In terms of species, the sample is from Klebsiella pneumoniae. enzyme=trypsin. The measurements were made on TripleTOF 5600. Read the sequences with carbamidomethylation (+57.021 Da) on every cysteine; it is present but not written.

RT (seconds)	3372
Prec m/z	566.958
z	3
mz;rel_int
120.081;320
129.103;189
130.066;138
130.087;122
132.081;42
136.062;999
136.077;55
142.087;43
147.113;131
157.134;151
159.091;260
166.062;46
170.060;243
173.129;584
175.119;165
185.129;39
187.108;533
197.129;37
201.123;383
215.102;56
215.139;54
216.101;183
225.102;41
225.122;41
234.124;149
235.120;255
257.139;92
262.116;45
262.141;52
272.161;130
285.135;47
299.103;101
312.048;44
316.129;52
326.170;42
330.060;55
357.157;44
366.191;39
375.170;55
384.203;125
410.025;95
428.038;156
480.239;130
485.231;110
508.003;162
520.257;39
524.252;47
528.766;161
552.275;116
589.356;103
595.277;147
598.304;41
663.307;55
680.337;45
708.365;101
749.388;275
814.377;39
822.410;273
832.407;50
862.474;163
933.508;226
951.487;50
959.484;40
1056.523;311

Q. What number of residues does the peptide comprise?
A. Residue count: 14.

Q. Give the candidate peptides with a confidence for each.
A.
- WELTIPHNLAYGER - 99%

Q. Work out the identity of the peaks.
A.
136.08: imm(Y)
159.09: imm(W)
175.12: y1
316.13: b2
480.24: y8++
520.26: y9-NH3++
524.25: y4
528.77: y9++
595.28: y5
708.37: y6
822.41: y7
1056.52: y9

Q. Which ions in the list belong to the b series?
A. b2.

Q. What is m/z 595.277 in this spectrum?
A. Peak at m/z 595.277, assigned y5: the last 5 residues (AYGER), charge 1+.

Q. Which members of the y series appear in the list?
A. y1, y4, y5, y6, y7, y8 and y9.

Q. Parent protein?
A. Peptidyl-prolyl cis-trans isomerase (FZ929_13980, A0A5C2LKZ0), residues 188 to 201; number of other genes with the same peptide: 3.